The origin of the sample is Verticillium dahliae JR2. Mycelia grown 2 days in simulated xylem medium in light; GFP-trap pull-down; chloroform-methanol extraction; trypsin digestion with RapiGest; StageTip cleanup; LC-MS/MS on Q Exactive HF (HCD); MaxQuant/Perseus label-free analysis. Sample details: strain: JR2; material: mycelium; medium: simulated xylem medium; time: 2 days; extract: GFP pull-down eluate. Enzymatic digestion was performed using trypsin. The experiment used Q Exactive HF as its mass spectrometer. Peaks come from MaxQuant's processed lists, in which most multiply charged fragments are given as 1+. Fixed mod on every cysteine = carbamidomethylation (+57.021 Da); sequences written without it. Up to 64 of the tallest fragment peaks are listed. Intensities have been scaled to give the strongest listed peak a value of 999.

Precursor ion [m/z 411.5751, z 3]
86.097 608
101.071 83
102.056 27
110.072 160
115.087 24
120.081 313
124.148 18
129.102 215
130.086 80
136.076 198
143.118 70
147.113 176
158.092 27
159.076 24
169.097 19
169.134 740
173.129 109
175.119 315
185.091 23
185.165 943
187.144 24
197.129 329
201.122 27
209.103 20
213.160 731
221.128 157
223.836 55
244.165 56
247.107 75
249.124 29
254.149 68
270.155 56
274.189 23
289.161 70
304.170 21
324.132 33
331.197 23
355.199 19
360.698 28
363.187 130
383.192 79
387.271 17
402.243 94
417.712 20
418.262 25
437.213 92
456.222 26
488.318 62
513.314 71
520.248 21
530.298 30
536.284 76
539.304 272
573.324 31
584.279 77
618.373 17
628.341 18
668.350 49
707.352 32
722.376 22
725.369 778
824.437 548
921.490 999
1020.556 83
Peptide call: VLVPVGEHINR (99%)
Mods: none
Elemental formula: C55H93N17O15
Matched intensity: 75%
Cleavages seen: 9 of 10
Observed mass: 1231.703 Da
Matched peaks:
86.097 608 imm(L/I)
101.071 83 ?
102.056 27 imm(E)
110.072 160 imm(H)
115.087 24 ?
120.081 313 ?
124.148 18 ?
129.102 215 ?
130.086 80 ?
136.076 198 ?
143.118 70 ?
147.113 176 ?
158.092 27 y1-NH3
159.076 24 ?
169.097 19 ?
169.134 740 internal-VP-CO
173.129 109 ?
175.119 315 y1
185.091 23 ?
185.165 943 a2
187.144 24 ?
197.129 329 internal-VP
201.122 27 ?
209.103 20 ?
213.160 731 b2
221.128 157 ?
223.836 55 ?
244.165 56 ?
247.107 75 ?
249.124 29 ?
254.149 68 internal-PVG
270.155 56 y4++
274.189 23 ?
289.161 70 y2
304.170 21 ?
324.132 33 internal-GEH
331.197 23 ?
355.199 19 ?
360.698 28 ?
363.187 130 y6++
383.192 79 internal-PVGE
387.271 17 ?
402.243 94 y3
417.712 20 ?
418.262 25 ?
437.213 92 internal-GEHI
456.222 26 ?
488.318 62 ?
513.314 71 ?
520.248 21 internal-PVGEH
530.298 30 ?
536.284 76 ?
539.304 272 y4
573.324 31 ?
584.279 77 ?
618.373 17 ?
628.341 18 ?
668.350 49 y5
707.352 32 y6-H2O
722.376 22 ?
725.369 778 y6
824.437 548 y7
921.490 999 y8
1020.556 83 y9